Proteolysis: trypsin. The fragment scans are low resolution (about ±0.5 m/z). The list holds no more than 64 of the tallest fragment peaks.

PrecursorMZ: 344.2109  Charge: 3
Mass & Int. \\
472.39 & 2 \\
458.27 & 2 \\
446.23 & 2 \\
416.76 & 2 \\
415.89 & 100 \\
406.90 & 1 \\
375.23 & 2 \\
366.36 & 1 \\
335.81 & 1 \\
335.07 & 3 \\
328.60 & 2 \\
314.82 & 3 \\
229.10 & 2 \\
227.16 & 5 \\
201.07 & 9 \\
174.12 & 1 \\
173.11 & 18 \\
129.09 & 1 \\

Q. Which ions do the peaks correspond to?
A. 375.23 is y3 +LDK | 415.89 is y7++ | 472.39 is y8++ +I | 201.07 is b2 +SI | 173.11 is a2

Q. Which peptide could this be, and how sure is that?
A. SIVKEVLDK (99%)